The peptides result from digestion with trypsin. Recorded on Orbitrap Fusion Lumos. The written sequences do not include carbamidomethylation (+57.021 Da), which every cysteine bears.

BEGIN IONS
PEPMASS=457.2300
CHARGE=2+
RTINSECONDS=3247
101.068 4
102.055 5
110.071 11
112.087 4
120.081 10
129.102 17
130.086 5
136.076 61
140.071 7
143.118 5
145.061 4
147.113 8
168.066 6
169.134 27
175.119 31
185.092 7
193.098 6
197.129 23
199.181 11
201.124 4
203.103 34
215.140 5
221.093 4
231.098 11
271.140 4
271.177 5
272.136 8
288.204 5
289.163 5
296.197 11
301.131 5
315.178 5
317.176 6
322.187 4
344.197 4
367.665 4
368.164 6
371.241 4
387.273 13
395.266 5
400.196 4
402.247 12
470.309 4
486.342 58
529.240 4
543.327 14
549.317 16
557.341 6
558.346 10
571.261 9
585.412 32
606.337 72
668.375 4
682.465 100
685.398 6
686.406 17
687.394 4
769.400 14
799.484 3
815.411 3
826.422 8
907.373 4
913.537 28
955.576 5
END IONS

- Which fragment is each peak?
  606.337 y5 | 136.076 imm. Y | 175.119 y1 | 549.317 y4 | 769.400 y6 | 402.247 y3 | 120.081 imm. F | 272.136 y2-17 | 826.422 y7 | 368.164 internal YGF | 289.163 y2 | 145.061 b2 | 112.087 imm. R-17

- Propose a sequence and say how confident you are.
  SGYGFINR (0.99)

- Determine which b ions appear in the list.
  b2.

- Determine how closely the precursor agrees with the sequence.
  A theoretical m/z of 457.2300 puts the error at +0.1 ppm.

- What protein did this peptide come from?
  CSD domain-containing protein (g.25797, A0A1B6GKQ3, Cuerna arida), residues 35 to 42; the same sequence is also encoded elsewhere (other genes: 1).